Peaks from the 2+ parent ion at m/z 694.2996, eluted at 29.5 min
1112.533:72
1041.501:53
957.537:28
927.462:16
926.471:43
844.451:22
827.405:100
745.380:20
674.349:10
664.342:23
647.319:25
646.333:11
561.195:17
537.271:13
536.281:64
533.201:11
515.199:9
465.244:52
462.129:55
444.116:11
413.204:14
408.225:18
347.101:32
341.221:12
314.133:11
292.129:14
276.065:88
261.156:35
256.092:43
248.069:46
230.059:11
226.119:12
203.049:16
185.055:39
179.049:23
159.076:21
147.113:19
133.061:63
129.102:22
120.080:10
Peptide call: DC[Carbamidomethyl]ADVYQAGFNK
Estimated confidence: almost certain, 99%
Modifications: carbamidomethylation on C2
Formula: C59H86N16O21S
Calculated monoisotopic mass: 1386.5874 Da
Mass error: -2.0 ppm
Neutral mass: 1386.585 Da
Explained peaks: 147.113: y1; 261.156: y2; 408.225: y3; 465.244: y4; 536.281: y5; 664.342: y6; 827.405: y7; 926.471: y8; 1041.501: y9; 1112.533: y10; 276.065: b2; 347.101: b3; 462.129: b4; 561.195: b5; 129.102: y1-H2O; 647.319: y6-NH3; 444.116: b4-H2O; 248.069: a2; 533.201: a5; 292.129: int YQ; 120.080: imm F

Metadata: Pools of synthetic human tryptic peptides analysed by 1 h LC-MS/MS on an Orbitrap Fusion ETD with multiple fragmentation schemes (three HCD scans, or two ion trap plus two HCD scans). Fragmentation by HCD. Source: synthetic peptides.